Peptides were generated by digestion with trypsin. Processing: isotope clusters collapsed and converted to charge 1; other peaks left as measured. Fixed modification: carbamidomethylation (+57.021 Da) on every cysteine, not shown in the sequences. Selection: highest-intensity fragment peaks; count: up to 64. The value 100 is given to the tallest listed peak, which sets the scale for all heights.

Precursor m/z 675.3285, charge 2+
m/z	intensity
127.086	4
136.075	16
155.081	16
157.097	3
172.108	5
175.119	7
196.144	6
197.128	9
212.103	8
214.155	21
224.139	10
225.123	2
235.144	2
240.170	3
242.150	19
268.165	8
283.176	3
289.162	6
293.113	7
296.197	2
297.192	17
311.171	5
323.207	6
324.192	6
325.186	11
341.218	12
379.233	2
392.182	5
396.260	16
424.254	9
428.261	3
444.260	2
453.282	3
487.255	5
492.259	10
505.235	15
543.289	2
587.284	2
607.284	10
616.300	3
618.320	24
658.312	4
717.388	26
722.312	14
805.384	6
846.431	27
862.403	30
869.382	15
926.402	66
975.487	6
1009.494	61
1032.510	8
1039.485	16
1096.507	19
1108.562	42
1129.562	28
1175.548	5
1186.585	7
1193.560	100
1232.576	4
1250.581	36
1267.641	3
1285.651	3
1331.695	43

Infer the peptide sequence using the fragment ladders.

Taking the precursor at m/z 675.3285 with its charge of 2+, we get a neutral mass of 1348.642 Da.

In the y series, reading runs from the C-terminus and begins at water plus a proton (19.018):
y1 175.119: +156.101 = R
y? 492.259: +317.140 = unidentified residues
y? 607.284: +115.025 = D
y? 722.312: +115.028 = D
y? 869.382: +147.070 = F
y? 926.402: +57.020 = G
y? 1039.485: +113.083 = L/I
y? 1096.507: +57.022 = G
y? 1193.560: +97.053 = P
y? 1250.581: +57.021 = G
Final y -> MH+: 99.07 = V

b ladder (N-terminus first), start = proton (1.007):
b? 157.097: +156.090 = a mass that would fit R, or G + V
b? 311.171: +154.074 = a mass that would fit G + P
b? 424.254: +113.083 = L/I
b? 1175.548: +751.294 = unidentified residues
Remaining mass between the last b ion and MH+ - H2O: 156.09 = R

Result: VGPGLGFDD<317.140>R, incomplete where a mass is shown. L = Leu or Ile.

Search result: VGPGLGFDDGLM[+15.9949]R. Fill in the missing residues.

317.140: GLM[+15.9949], 317.141 by calculation
Its calculated mass is 1348.645 Da, and the precursor gives 1348.642.

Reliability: 99%
Marked peaks:
* 1193.560 = y_11
* 926.402 = y_8
* 1250.581 = y_12
* 862.403 = y_8-CH4SO
* 1129.562 = y_11-CH4SO
* 1096.507 = y_10
* 396.260 = a_5
* 1039.485 = y_9
* 869.382 = y_7
* 722.312 = y_6
* 325.186 = int. GPGL
* 607.284 = y_5
* 492.259 = y_4
* 424.254 = b_5
* 212.103 = int. GPG
* 1032.510 = y_10-CH4SO
* 268.165 = int. PGL
* 1186.585 = y_12-CH4SO
* 175.119 = y_1
* 975.487 = y_9-CH4SO
* 805.384 = y_7-CH4SO
* 1175.548 = b_12
* 311.171 = b_4
* 1232.576 = y_12-H2O
* 658.312 = y_6-CH4SO
* 428.261 = y_4-CH4SO
* 283.176 = a_4
* 157.097 = b_2
* 543.289 = y_5-CH4SO
* 587.284 = int. PGLGFD